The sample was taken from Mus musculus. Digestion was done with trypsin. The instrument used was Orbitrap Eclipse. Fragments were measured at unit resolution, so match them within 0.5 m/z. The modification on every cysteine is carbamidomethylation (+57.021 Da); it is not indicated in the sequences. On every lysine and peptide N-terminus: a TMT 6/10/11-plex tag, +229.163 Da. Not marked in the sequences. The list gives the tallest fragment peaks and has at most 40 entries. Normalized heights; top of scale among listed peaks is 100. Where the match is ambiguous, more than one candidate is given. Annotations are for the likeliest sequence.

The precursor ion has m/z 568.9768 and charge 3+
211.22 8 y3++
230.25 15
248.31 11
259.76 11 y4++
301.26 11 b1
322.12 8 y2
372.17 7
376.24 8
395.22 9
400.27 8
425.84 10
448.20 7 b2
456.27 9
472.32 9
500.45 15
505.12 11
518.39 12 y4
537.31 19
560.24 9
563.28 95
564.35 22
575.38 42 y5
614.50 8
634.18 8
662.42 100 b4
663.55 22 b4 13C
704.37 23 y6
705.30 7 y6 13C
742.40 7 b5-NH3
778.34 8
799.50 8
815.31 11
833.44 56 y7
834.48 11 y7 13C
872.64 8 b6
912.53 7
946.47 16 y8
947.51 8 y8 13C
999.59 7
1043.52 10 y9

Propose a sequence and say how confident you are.
AFDVPIEEGPVFR
Est. probability: 99%

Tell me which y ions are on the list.
y2, y3, y4, y5, y6, y7, y8 and y9.

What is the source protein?
Glyoxalase domain-containing protein 5 (Glod5, Q9D8I3), residues 108 to 120.

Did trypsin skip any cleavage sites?
The peptide contains none.